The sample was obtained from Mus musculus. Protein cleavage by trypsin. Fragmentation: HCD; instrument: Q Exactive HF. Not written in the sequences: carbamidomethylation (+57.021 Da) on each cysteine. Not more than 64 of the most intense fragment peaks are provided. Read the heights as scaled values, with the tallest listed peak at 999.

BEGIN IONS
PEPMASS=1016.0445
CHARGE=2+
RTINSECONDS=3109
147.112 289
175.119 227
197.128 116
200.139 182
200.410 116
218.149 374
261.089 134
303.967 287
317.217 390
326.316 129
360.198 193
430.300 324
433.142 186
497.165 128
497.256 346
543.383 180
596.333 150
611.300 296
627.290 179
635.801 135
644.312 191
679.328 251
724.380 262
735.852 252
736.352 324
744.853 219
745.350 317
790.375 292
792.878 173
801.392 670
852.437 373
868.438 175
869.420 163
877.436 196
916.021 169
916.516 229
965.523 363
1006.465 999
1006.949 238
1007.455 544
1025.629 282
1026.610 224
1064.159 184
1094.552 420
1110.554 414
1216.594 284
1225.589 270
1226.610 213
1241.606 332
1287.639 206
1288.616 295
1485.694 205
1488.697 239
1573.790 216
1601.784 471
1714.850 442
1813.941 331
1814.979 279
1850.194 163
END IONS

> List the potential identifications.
{"AENRYGVSEPLASNIIVAK": "99%"}

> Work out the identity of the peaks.
y1 = 147.112, y2 = 218.149, y3 = 317.217, y4 = 430.300, y5 = 543.383, y10 = 1025.629, b7 = 790.375, b9 = 1006.465, b11 = 1216.594, b12 = 1287.639, b12^2+ = 644.312, b14 = 1488.697, b14^2+ = 744.853, b15 = 1601.784, b15^2+ = 801.392, b16 = 1714.850, b17 = 1813.941, y2-H2O = 200.139, b12-NH3^2+ = 635.801, b13-NH3^2+ = 679.328, b14-H2O^2+ = 735.852, b14-NH3^2+ = 736.352, b15-NH3^2+ = 792.878, a15 = 1573.790, internal-PLASNI = 596.333, b14^2+ iso1 = 745.350

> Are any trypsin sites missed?
Yes, 1: after R4.

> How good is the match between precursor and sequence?
We calculate m/z 1016.0471, so the error is -2.6 ppm.